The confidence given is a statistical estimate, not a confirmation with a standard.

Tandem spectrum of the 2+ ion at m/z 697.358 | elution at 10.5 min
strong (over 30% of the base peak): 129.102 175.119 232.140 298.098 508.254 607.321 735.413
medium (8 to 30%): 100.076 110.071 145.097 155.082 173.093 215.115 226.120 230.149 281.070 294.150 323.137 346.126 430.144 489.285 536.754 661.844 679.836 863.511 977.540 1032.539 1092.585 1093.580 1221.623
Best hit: ATEDNKKVFEGR
How sure: 99%
Runners-up: none in contention
Modifications: none
Calculated monoisotopic mass: 1392.6997 Da
Intensity explained: 66%
Backbone bonds with an ion: 10 of 11
From protein: Large ribosomal subunit protein bL9 (rplI, N0BCB6)
Residues: 39-50
Stretches of unproven order: F9-E10
Annotated peaks:
735.413  y6
232.140  y2
607.321  y5
508.254  y4
175.119  y1
863.511  y7
145.097  a2
977.540  y8
155.082  b2-H2O
1221.623  y10
661.844  y11 2+
173.093  b2
1093.580  y9 iso1
489.285  y8 2+
1092.585  y9
346.126  internal TED
215.115  y2-NH3

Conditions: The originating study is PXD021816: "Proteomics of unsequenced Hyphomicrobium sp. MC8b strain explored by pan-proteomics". Taxon: Hyphomicrobium sp. MC8b. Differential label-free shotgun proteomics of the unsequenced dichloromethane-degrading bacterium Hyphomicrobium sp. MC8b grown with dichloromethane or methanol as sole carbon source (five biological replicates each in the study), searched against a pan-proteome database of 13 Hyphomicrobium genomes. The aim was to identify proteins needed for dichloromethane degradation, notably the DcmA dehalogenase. Conditions of this sample: strain: MC8b; material: cells; medium: mineral minimal medium; time: exponential phase; genome: PRJEB40967. Digestion: trypsin. Recorded on Q Exactive HF.